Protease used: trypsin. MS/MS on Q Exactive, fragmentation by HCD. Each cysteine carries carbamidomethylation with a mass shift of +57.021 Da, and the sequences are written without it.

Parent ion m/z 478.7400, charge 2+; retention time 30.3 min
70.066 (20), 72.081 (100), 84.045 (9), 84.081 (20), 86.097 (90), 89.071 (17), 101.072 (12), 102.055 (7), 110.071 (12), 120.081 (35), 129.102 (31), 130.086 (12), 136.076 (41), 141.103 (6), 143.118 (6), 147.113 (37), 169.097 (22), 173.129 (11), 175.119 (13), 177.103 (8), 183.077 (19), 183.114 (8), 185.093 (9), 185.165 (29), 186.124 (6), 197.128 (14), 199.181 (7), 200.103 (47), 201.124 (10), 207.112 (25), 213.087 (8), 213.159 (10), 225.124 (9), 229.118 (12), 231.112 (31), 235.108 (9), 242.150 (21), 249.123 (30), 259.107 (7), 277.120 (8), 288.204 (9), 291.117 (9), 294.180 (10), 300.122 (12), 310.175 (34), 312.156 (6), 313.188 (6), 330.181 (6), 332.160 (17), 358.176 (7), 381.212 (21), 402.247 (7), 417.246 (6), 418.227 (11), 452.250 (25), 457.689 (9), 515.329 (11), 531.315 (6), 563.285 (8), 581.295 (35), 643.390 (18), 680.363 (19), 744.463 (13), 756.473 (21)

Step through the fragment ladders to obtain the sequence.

The neutral mass is 955.465 Da for the 2+ precursor at m/z 478.7400.

y ions, from the C-terminus, starting at water plus a proton (19.018):
y1 147.113: +128.095 = K
y2 294.180: +147.067 = F
y3 381.212: +87.032 = S
y4 452.250: +71.038 = A
y5 581.295: +129.045 = E
y6 680.363: +99.068 = V
From the end of the y ladder to the whole peptide (MH+): 276.11 = a gap consistent with E + F

These steps get as far as [gap 276.11]VEASFK, leaving the gaps open.

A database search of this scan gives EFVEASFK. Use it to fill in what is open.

The gap of 276.11 is EF, calculated 276.111.
The whole peptide comes to 955.465 Da, against 955.465 measured.

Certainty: confident, 99%
Fragment matches:
72.08 imm(V)
84.05 imm(E-H2O)
84.08 imm(K-NH3)
102.06 a1
120.08 imm(F)
129.10 y1-H2O
130.09 y1-NH3
147.11 y1
249.12 a2
259.11 b2-H2O
277.12 b2
294.18 y2
358.18 b3-H2O
381.21 y3
452.25 y4
563.29 y5-H2O
581.30 y5
680.36 y6